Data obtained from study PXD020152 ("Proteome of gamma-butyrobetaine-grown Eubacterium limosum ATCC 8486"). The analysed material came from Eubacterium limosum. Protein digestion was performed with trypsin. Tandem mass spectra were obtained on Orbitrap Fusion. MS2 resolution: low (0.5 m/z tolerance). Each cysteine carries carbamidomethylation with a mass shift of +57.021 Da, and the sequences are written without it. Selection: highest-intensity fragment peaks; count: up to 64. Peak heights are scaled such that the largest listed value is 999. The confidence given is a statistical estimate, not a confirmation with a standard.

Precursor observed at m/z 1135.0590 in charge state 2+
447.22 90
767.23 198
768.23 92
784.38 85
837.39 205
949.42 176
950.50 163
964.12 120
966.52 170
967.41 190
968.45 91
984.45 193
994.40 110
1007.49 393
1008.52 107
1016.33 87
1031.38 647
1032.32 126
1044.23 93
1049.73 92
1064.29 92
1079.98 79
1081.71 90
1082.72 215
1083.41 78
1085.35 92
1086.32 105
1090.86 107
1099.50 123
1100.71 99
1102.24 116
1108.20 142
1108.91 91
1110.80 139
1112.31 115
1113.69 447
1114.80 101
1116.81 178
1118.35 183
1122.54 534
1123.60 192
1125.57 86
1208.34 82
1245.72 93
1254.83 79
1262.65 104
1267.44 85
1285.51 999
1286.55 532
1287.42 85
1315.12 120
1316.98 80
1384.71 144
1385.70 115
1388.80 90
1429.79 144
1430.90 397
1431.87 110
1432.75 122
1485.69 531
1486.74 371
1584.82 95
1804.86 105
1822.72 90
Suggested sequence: LNDLDNVTVYN(deam)GLGSFVSANR, confident, 99%
Modifications: deamidation on N11; Chemical formula: C98H153N27O35; Calculated monoisotopic mass: 2268.1022 Da; Precursor error: +0.5 ppm; Matched intensity: 53%; Bonds covered: 10 of 20; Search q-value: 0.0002; Precursor neutral mass: 2268.103 Da
Ions assigned:
447.22,y4+
767.23,b7-NH3+
768.23,b7-NH3+ 13C
784.38,b7+
837.39,y8+
950.50,y9+
964.12,y18++
966.52,b9-H2O+
967.41,b9-NH3+
968.45,b9-NH3+ 13C
984.45,b9+
1007.49,y10+
1008.52,y10+ 13C
1122.54,y11+
1123.60,y11+ 13C
1262.65,b11+
1285.51,y12+
1286.55,y12+ 13C
1384.71,y13+
1385.70,y13+ 13C
1432.75,b13+
1485.69,y14+
1486.74,y14+ 13C
1584.82,y15+
1804.86,b17-H2O+
1822.72,b17+